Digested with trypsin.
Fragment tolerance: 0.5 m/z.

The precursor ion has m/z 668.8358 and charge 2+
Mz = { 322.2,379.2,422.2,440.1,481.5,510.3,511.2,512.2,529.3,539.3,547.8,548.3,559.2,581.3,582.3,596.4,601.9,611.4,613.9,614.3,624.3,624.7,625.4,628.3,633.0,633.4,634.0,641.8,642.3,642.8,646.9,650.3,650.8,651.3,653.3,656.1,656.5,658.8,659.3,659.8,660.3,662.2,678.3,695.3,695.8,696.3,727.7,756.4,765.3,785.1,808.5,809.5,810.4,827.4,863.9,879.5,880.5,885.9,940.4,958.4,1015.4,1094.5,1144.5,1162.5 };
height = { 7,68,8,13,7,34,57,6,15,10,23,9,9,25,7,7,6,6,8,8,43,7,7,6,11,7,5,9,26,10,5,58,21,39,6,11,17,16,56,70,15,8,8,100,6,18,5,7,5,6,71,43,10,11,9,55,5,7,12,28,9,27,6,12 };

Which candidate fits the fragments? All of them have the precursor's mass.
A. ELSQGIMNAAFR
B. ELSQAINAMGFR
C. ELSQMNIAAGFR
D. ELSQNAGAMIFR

B: ELSQAINAMGFR. b and y ions matched in the spectrum: 8 for A, 17 for B, 10 for C and 8 for D.

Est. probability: 0.99
Ion assignments: [(322.2, "y2"), (379.2, "y3"), (440.1, "b4-H2O or y8^2"), (510.3, "y4"), (511.2, "b5-H2O"), (529.3, "b5"), (547.8, "y10^2"), (581.3, "y5"), (582.3, "y5 isotope"), (614.3, "a6"), (624.3, "b6-H2O"), (642.3, "b6"), (659.8, "prec-H2O^2"), (678.3, "y6-NH3"), (695.3, "y6"), (756.4, "b7"), (808.5, "y7"), (809.5, "y7 isotope"), (827.4, "b8"), (879.5, "y8"), (880.5, "y8 isotope"), (940.4, "b9-H2O"), (958.4, "b9"), (1015.4, "b10"), (1094.5, "y10"), (1144.5, "b11-H2O"), (1162.5, "b11")]